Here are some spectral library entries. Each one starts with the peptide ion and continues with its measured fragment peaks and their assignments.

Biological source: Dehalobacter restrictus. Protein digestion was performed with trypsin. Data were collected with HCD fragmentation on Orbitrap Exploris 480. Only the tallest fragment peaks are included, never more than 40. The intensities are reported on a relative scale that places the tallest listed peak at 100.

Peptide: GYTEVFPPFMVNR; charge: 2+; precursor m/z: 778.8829
120.081 8 immonium F
128.071 3
129.102 13
136.076 11 immonium Y
147.113 3
175.119 6 y1
193.097 12 a2
201.123 3 int(EV-CO)
213.087 5 int(TE-H2O)
221.092 8 b2
229.118 3 int(EV)
231.098 13 int(TE)
279.134 6
304.130 13 b3-H2O
312.156 2 int(TEV-H2O)
322.140 8 b3
330.166 7 int(TEV)
349.139 2
382.200 3 y6++
405.177 4
430.726 15 y7++
433.172 14 b4-H2O
448.207 2
451.182 8 b4
504.246 3
519.272 2 y4
522.256 4 a5
532.240 6 b5-H2O
550.251 4 b5
553.228 2
679.307 3 b6-H2O
704.345 2
763.392 13 y6
800.413 3
843.418 10 y7-NH3
860.444 100 y7
990.489 3 y8-NH3
1007.513 58 y8
1106.581 15 y9
1235.624 6 y10
Match confidence: almost certain, 99%

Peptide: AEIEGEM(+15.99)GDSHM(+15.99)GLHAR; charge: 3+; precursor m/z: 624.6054
155.081 15
173.092 76 a2
175.119 23 y1
197.128 9
201.087 100 b2
215.139 30 int(EI-CO)
243.134 19 int(EI)
246.156 13 y2
314.171 14 b3
383.215 24 y3
462.728 10 y8++
516.753 8 y10-CH4SO++
548.752 15 y10++
553.320 26 y5
558.271 10
560.314 8
590.269 27 y11-CH4SO++
622.269 19 y11++
636.357 19 y6-CH4SO
651.301 24
654.790 10
674.295 7
683.301 60 y13-CH4SO++
700.356 14 y6
706.817 16
715.301 37 y13++
715.809 37 y13++ M+1
738.817 31
747.823 37 y14-CH4SO++
770.817 15 y14-H2O++
772.376 9
772.868 10
773.426 7
779.821 23 y14++
804.365 24 y15-CH4SO++
836.360 8 y15++
860.453 12 y8-CH4SO
924.446 12 y8
1032.498 8 y10-CH4SO
1096.493 9 y10
Match confidence: almost certain, 99%

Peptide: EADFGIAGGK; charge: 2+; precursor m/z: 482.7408
110.071 49
112.076 11
120.081 100 immonium F
127.087 9
129.102 42 y1-H2O
130.086 19 y1-NH3
136.076 29
141.102 18
147.092 57
147.113 29 y1
169.097 14
169.134 11
175.119 35
177.102 42
185.165 34
186.124 73 y2-H2O
201.124 19
204.134 22 y2
205.097 9
233.132 12
251.167 10
261.156 12 y3
332.193 15 y4
372.709 12
387.272 10
447.720 13
448.221 29
448.722 33
493.094 23
502.297 19 y6
570.379 13
684.404 26
685.407 50
742.384 17
749.405 26
751.180 17
760.383 28
794.461 15
858.457 14
864.264 12
Match confidence: almost certain, 99%

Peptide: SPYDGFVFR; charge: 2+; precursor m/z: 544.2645
120.081 6 immonium F
129.102 2
136.076 60 immonium Y
157.097 72 a2
158.092 3 y1-NH3
175.119 17 y1
185.092 38 b2
233.093 3
233.129 31 int(PY-CO)
247.144 2 int(FV)
251.103 3 int(YD-CO)
261.124 7 int(PY)
279.098 4 int(YD)
304.165 3 int(GFV)
305.161 10 y2-NH3
320.124 6 int(DGF)
322.187 8 y2
330.145 6 b3-H2O
336.118 2 int(YDG)
348.155 4 b3
376.150 11 int(PYD)
404.229 4 y3-NH3
419.192 3 int(DGFV)
421.255 10 y3
433.171 2 int(PYDG)
455.193 2
463.182 5 b4
483.187 2 int(YDGF)
500.747 19 y8++
568.324 8 y4
625.345 91 y5
722.362 3 y6-H2O
723.350 3 y6-NH3
740.372 100 y6
750.355 2
885.423 3 y7-H2O
886.416 4 y7-NH3
903.435 96 y7
913.422 2
1000.487 5 y8
Match confidence: almost certain, 99%